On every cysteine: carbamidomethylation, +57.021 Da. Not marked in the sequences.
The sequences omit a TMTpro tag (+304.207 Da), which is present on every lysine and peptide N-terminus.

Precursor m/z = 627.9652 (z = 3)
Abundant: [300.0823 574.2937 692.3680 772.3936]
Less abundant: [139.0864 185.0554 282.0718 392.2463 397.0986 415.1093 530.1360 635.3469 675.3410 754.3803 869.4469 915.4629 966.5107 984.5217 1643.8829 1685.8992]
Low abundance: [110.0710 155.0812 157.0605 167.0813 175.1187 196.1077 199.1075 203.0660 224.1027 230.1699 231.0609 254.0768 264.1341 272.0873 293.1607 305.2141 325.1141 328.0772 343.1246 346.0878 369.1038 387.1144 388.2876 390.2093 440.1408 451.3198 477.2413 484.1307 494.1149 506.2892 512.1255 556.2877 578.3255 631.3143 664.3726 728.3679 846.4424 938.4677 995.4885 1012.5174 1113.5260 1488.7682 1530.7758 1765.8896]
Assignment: SWGGPGS(ph)PPTPSGTGR
ID confidence: firm
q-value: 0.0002; Organism: Mus musculus; Neutral mass: 1880.874 Da
Peak labels: 175.12 = y1, 390.21 = y4, 477.24 = y5, 574.29 = y6, 675.34 = y7, 772.39 = y8, 869.45 = y9, 392.25 = b1, 578.33 = b2, 635.35 = b3, 692.37 = b4, 846.44 = b6, 556.29 = y6-H2O, 754.38 = y8-H2O, 938.47 = y10-H3PO4, 995.49 = y11-H3PO4, 915.46 = b7-H3PO4, 1012.52 = b8-H3PO4, 664.37 = a4, 155.08 = internal-GP, 199.11 = internal-PT, 305.21 = intact tag

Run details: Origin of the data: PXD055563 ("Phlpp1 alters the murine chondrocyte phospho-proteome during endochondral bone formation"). organism=Mus musculus. The sample: material: chondrocytes; extract: phosphopeptide enriched (Fe-NTA); fraction: 09. For digestion, trypsin was used. The mass spectrometer used for acquisition was Orbitrap Fusion Lumos.